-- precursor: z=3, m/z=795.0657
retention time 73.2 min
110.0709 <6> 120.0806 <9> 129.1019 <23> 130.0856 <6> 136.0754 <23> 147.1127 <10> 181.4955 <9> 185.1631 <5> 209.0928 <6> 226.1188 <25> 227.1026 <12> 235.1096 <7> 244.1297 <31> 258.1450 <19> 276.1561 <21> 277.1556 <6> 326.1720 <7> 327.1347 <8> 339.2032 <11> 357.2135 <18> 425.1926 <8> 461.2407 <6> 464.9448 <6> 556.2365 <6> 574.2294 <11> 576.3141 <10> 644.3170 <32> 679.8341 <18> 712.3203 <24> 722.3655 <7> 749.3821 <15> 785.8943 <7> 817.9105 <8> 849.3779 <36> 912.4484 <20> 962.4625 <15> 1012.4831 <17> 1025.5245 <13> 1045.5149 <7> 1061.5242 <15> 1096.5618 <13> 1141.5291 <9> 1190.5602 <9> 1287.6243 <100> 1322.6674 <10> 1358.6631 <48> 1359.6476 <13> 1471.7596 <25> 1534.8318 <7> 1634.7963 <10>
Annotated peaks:
* 147.1127 = y1 +K
* 276.1561 = y2 +E
* 712.3203 = y6
* 849.3779 = y7 +H
* 425.1926 = y7^2+
* 962.4625 = y8 +L
* 1061.5242 = y9 +V
* 1190.5602 = y10 +E
* 1287.6243 = y11 +P
* 644.3170 = y11^2+
* 1358.6631 = y12 +A
* 679.8341 = y12^2+
* 1471.7596 = y13 +I
* 1634.7963 = y14 +Y
* 817.9105 = y14^2+
* 244.1297 = b2 +DK
* 357.2135 = b3 +I
* 258.1450 = b5^2+ +GT
* 749.3821 = b7 +AY
* 912.4484 = b8 +Y
* 1025.5245 = b9 +I
* 1096.5618 = b10 +A
* 1322.6674 = b12 +PE
* 1534.8318 = b14 +VL
* 129.1019 = y1-H2O
* 130.0856 = y1-NH3
* 226.1188 = b2-H2O
* 227.1026 = b2-NH3
* 339.2032 = b3-H2O
* 1045.5149 = b19-H2O^2+
* 235.1096 = internal-AY
* 277.1556 = internal-YI
* 326.1720 = internal-PEV
* 327.1347 = internal-YY
* 576.3141 = internal-PEVLH
* 110.0709 = imm H
* 136.0754 = imm Y
Match: DKIGTAYYIAPEVLHGTYDEK - very high, 99%
Molecular formula: C109H163N25O35
Precursor error: +0.4 ppm
Matched intensity: 86%
Cleavages seen: 14 of 20
Species: Toxoplasma gondii
Order not shown by the fragments: D1-K2, G4-T5, A6-Y7, G16-D19

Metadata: The analysed material came from Toxoplasma gondii ME49. The proteins underwent trypsin digestion. The instrument was Orbitrap Eclipse.